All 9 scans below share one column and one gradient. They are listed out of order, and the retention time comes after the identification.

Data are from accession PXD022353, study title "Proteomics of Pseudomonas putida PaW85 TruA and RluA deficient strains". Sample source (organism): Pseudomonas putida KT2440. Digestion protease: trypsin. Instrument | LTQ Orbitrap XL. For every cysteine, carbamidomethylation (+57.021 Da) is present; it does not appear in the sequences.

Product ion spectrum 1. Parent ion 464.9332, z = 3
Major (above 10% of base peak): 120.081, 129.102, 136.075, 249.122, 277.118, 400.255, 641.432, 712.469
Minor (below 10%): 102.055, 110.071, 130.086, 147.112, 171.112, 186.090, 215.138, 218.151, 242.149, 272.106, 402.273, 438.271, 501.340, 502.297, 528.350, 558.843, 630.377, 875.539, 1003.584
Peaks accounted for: y1 +K = 147.112 | y4 +PGV = 400.255 | y5 +K = 528.350 | y6 +L = 641.432 | y7 +A = 712.469 | y8 +Y = 875.539 | y8²⁺ = 438.271 | y10 +GA = 1003.584 | y10²⁺ = 502.297 | y11²⁺ +L = 558.843 | b2 +FE = 277.118 | y1-H2O = 129.102 | y1-NH3 = 130.086 | a2 = 249.122 | internal LG = 171.112 | internal LGA = 242.149 | imm. E = 102.055 | imm. F = 120.081 | imm. Y = 136.075
Proposed peptide: FELGAYALKPGVK - 99%
Eluted at 137.0 min

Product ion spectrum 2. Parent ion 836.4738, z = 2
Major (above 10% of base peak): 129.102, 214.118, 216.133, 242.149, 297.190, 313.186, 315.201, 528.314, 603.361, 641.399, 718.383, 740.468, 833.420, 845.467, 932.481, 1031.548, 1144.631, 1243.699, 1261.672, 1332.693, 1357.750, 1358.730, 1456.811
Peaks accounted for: y5 = 603.361 | y6 +D = 718.383 | y7 +D = 833.420 | y8 +V = 932.481 | y9 +V = 1031.548 | y10 +L = 1144.631 | y11 +V = 1243.699 | y12 +N = 1357.750 | y13 +V = 1456.811 | b2 +SK = 216.133 | b3 +V = 315.201 | b5 +NV = 528.314 | b6 +L = 641.399 | b7 +V = 740.468 | b3-H2O = 297.190 | internal VN = 214.118 | internal VNV = 313.186
Proposed peptide: SKVNVLVVDDAPFIR - 99%
Eluted at 162.4 min

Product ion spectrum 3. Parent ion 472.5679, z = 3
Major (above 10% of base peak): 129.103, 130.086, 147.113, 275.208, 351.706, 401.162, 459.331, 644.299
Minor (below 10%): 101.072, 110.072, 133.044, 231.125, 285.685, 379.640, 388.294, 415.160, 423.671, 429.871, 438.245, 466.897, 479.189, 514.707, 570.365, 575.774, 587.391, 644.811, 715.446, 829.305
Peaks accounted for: y1 +K = 147.113 | y2 +K = 275.208 | y3 +I = 388.294 | y4 +A = 459.331 | y5 +Q = 587.391 | y7 +GA = 715.446 | y8²⁺ +C = 438.245 | y10²⁺ +CD = 575.774 | y11²⁺ +H = 644.299 | y11³⁺ = 429.871 | b6²⁺ = 379.640 | b7 +A = 829.305 | b7²⁺ = 415.160 | b8²⁺ +Q = 479.189 | b9²⁺ +A = 514.707 | y1-H2O = 129.103 | y1-NH3 = 130.086 | y5-NH3 = 570.365 | y5-NH3²⁺ = 285.685 | prec-NH3³⁺ = 466.897 | imm. Q = 101.072 | imm. H = 110.072 | imm. C(cam) = 133.044
Proposed peptide: KHCDCGAQAIKK - 99%
Eluted at 25.0 min

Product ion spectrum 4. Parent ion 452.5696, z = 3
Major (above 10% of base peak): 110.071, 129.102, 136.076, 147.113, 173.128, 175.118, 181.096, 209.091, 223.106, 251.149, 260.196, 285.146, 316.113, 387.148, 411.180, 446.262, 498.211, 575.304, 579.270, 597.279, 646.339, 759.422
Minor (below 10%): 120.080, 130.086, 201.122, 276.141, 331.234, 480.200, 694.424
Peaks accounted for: y1 +K = 147.113 | y2 +I = 260.196 | y3 +A = 331.234 | y4 +D = 446.262 | y5 +E = 575.304 | y6 +A = 646.339 | y7 +L = 759.422 | b2 +IH = 251.149 | b3 +C = 411.180 | b4 +S = 498.211 | b5 +V = 597.279 | y1-H2O = 129.102 | y1-NH3 = 130.086 | b4-H2O = 480.200 | b5-H2O = 579.270 | internal AED = 316.113 | internal AEDA = 387.148 | imm. H = 110.071
Proposed peptide: IHCSVLAEDAIK - 99%
Eluted at 89.6 min

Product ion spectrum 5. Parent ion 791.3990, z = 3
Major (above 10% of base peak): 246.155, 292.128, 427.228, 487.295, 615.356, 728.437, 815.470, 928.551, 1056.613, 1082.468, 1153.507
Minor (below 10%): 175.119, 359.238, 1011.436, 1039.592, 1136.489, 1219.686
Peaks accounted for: y1 +R = 175.119 | y2 +A = 246.155 | y3 +L = 359.238 | y4 +Q = 487.295 | y5 +Q = 615.356 | y6 +I = 728.437 | y7 +S = 815.470 | y8 +L = 928.551 | y9 +Q = 1056.613 | y10 +Y = 1219.686 | b4 = 427.228 | b9 = 1011.436 | b10 +A = 1082.468 | b11 +A = 1153.507 | y9-NH3 = 1039.592 | b11-NH3 = 1136.489 | internal YQ = 292.128
Proposed peptide: LAQNPQDDEAAYQLSIQQLAR - 99%
Eluted at 171.6 min

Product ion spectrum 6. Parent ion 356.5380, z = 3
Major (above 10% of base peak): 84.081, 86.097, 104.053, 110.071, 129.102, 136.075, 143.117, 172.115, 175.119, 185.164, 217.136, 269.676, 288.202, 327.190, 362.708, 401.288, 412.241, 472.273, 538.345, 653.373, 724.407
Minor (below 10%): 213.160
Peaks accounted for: y1 +R = 175.119 | y2 +I = 288.202 | y3 +L = 401.288 | y4 +H = 538.345 | y4²⁺ = 269.676 | y5 +D = 653.373 | y5²⁺ = 327.190 | y6 +A = 724.407 | y6²⁺ = 362.708 | y7²⁺ +V = 412.241 | a2 = 217.136 | internal LV-CO = 185.164 | internal LV = 213.160 | imm. L/I = 86.097 | imm. M = 104.053 | imm. H = 110.071
Proposed peptide: MLVADHLIR - 99%
Eluted at 107.5 min

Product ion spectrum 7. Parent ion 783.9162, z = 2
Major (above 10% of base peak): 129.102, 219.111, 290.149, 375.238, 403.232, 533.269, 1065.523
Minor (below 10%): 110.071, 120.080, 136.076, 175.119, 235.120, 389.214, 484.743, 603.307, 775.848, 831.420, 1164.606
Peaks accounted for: y1 +R = 175.119 | y5 = 603.307 | y7 +LD = 831.420 | y8²⁺ +H = 484.743 | y9 +P = 1065.523 | y9²⁺ = 533.269 | y10 +V = 1164.606 | b2 +FA = 219.111 | b3 +A = 290.149 | b4 +L = 403.232 | a4 = 375.238 | internal PH = 235.120 | imm. H = 110.071 | imm. F = 120.080
Proposed peptide: FAALVPHLDEELGR - 99%
Eluted at 159.1 min

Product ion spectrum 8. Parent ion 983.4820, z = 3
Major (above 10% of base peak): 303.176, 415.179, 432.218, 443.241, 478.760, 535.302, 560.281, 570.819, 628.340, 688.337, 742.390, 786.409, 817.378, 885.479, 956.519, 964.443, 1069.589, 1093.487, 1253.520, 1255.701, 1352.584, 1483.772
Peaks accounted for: y3 +GAR = 303.176 | y4 +E = 432.218 | y5 +Q = 560.281 | y6 +Q = 688.337 | y7 +E = 817.378 | y8 +F = 964.443 | y9 +E = 1093.487 | y10 +C = 1253.520 | y11 +V = 1352.584 | b7 = 786.409 | b8 +V = 885.479 | b8²⁺ = 443.241 | b9 +A = 956.519 | b9²⁺ = 478.760 | b10 +L = 1069.589 | b10²⁺ = 535.302 | b11²⁺ +A = 570.819 | b12²⁺ +D = 628.340 | b14 +LD = 1483.772 | b14²⁺ = 742.390 | internal ADLD = 415.179
Proposed peptide: RTAQDTIVALADLDIVCEFEQQEGAR - 99%
Eluted at 250.1 min

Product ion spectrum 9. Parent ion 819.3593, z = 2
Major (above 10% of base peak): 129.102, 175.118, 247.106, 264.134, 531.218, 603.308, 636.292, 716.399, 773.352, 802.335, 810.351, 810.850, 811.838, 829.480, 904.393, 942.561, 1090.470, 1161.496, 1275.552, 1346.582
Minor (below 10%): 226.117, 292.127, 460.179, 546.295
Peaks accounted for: y1 +R = 175.118 | y5 = 636.292 | y6 +H = 773.352 | y7 +M = 904.393 | y8 +W = 1090.470 | y9 +A = 1161.496 | y10 +N = 1275.552 | y11 +A = 1346.582 | b2 +QY = 292.127 | b4-NH3 = 460.179 | b5-NH3 = 531.218 | a2 = 264.134 | prec-H2O²⁺ = 810.351 | prec-NH3²⁺ = 810.850
Proposed peptide: QYANAWMHCGMIR - 99%
Eluted at 130.9 min